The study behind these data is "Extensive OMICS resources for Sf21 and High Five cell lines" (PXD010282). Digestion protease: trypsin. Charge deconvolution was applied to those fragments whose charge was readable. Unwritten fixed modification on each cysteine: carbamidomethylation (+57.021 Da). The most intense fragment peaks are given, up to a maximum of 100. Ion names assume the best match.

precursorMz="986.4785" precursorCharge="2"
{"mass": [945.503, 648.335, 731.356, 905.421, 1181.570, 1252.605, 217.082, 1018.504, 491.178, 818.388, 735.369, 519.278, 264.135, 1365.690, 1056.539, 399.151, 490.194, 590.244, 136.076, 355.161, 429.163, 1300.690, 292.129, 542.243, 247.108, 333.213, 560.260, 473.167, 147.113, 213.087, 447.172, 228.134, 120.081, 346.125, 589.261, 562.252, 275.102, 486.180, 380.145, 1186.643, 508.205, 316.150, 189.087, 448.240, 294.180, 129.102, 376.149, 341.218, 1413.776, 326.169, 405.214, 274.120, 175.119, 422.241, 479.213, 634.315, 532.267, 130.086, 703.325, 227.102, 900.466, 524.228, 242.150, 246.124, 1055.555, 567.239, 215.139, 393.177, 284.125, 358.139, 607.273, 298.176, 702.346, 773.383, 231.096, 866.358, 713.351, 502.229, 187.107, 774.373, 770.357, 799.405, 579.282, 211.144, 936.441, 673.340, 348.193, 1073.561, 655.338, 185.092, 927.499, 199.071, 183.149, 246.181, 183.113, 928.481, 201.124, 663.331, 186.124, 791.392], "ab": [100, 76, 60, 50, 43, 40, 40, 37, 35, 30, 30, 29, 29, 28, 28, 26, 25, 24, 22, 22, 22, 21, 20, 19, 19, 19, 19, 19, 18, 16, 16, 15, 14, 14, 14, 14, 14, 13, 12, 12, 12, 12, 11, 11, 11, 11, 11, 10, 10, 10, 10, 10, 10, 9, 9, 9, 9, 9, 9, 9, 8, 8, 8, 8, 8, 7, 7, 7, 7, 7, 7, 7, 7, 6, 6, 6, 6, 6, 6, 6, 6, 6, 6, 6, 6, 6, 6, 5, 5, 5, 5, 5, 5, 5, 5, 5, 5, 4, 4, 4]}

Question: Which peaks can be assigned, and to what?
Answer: y1 +K (147.113) | y2 +V (246.181) | y3 +S (333.213) | y4 +D (448.240) | y5 +A (519.278) | y7 +PD (731.356) | y8 +S (818.388) | y9 +S (905.421) | y10 +L (1018.504) | y11 +Y (1181.570) | y12 +A (1252.605) | y13 +L (1365.690) | b2 +QY (292.129) | b3 +T (393.177) | b4 +D (508.205) | b5 +V (607.273) | b7 +LA (791.392) | y1-H2O (129.102) | y1-NH3 (130.086) | y7-H2O (713.351) | b2-H2O (274.120) | b2-NH3 (275.102) | b3-NH3 (376.149) | b4-H2O (490.194) | b4-NH3 (491.178) | b5-H2O (589.261) | b5-NH3 (590.244) | b6-H2O (702.346) | b6-NH3 (703.325) | b7-H2O (773.383) | b7-NH3 (774.373) | b8-H2O (936.441) | a2 (264.135) | int(LS-H2O) (183.113) | int(SP) (185.092) | int(SV) (187.107) | int(TD-CO) (189.087) | int(TD-H2O) (199.071) | int(LS) (201.124) | int(PD) (213.087) | int(TD) (217.082) | int(PDA) (284.125) | int(TDV) (316.150) | int(LAY) (348.193) | int(YTD) (380.145) | int(PDAD) (399.151) | int(YTDV) (479.213) | int(PDADS) (486.180) | imm. Y (136.076)

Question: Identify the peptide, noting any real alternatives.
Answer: QYTDVLAYLSSPDADSVK (confidence 99%)